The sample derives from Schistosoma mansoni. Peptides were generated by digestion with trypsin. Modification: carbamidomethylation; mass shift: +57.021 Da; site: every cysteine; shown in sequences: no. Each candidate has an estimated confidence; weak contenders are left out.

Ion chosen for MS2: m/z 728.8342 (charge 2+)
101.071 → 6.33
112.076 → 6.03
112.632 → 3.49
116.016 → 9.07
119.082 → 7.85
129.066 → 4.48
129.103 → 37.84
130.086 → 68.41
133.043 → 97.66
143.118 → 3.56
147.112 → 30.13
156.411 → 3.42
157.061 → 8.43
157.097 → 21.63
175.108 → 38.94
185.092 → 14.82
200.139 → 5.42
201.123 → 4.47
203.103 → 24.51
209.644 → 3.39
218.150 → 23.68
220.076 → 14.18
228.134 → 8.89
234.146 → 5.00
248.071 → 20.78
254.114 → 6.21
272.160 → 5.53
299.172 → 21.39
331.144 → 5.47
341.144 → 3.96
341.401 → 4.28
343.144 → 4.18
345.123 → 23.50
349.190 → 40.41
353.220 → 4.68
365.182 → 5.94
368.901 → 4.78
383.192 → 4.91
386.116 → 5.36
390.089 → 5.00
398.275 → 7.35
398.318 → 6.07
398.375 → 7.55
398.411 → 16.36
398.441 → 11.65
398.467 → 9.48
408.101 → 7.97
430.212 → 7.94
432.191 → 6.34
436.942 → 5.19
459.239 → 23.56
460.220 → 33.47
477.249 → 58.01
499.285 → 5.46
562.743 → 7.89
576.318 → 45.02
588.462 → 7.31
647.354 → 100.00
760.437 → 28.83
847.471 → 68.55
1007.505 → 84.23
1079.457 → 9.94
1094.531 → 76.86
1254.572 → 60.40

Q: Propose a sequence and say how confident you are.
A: TTCSCSIAVQMAK
Estimated confidence: very strong

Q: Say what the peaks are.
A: 101.071 = Q immonium, 129.103 = y1-H2O, 130.086 = y1-NH3, 133.043 = C(cam) immonium, 147.112 = y1, 175.108 = a2, 185.092 = b2-H2O, 200.139 = y2-H2O, 201.123 = y2-NH3, 203.103 = b2, 218.150 = y2, 220.076 = int(CS-CO), 228.134 = int(VQ), 248.071 = int(CS), 272.160 = int(SIA), 299.172 = int(AVQ), 331.144 = int(QMA), 345.123 = b3-H2O, 349.190 = y3, 390.089 = int(CSC-H2O), 408.101 = int(CSC), 430.212 = int(AVQM), 432.191 = int(CSIA), 459.239 = y4-H2O, 460.220 = y4-NH3, 477.249 = y4, 576.318 = y5, 647.354 = y6, 760.437 = y7, 847.471 = y8, 1007.505 = y9, 1094.531 = y10, 1254.572 = y11

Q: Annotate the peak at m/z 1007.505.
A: The signal at m/z 1007.505 is annotated y9: the last 9 residues (CSIAVQMAK), charge 1+.

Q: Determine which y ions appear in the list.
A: y1, y2, y3, y4, y5, y6, y7, y8, y9, y10 and y11.

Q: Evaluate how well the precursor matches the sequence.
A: The expected m/z is 728.8333, making the error +1.3 ppm.

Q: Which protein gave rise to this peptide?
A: ATPase ASNA1 homolog (A0A3Q0KVB9), residues 31 to 43.